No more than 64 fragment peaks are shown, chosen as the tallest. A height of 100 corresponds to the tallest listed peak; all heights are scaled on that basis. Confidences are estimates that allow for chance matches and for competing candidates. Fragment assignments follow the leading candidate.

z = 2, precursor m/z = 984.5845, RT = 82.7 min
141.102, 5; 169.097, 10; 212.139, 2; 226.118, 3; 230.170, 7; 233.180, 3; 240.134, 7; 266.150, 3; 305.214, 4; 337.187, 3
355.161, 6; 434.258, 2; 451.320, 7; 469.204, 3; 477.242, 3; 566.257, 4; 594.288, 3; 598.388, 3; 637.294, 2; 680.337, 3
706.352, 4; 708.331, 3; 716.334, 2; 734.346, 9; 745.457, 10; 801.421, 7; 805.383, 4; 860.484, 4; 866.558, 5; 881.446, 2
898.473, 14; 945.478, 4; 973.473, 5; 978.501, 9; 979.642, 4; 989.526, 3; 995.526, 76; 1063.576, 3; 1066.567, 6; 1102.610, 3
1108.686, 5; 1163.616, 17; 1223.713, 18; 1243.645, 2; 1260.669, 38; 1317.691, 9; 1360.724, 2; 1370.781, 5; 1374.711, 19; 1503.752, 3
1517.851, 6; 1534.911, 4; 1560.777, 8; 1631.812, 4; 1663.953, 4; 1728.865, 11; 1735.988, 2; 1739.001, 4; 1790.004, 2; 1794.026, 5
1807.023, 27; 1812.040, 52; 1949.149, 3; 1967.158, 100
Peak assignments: {"451.320": "y1", "598.388": "y2", "745.457": "y3", "860.484": "y4", "989.526": "y5", "1102.610": "y6", "1534.911": "y7", "434.258": "b1", "866.558": "b2", "979.642": "b3", "1108.686": "b4", "1223.713": "b5", "1370.781": "b6", "1517.851": "b7", "305.214": "tag ion"}
Peptide call: (tmtpro)-EK(tmtpro)LEDFFK(tmtpro)
Estimated confidence: 90%
Error: -0.3 ppm | Intensity explained: 14% | Bond coverage: 7 of 7 | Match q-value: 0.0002 | Taxon: Rattus norvegicus | Measured neutral mass: 1967.154 Da

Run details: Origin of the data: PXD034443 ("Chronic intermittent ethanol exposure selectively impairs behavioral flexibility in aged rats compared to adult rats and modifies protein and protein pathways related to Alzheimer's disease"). In terms of species, the sample is from Rattus norvegicus. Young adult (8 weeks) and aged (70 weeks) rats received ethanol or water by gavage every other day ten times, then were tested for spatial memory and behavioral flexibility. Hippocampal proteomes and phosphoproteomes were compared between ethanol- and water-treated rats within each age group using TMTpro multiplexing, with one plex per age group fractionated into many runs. Sample conditions: material: hippocampus; time: young adult (8 weeks old at start); tmt mix: ethanol gavage and water gavage rats; fraction: 8. Protease used: trypsin. The peptides were measured on Q Exactive HF.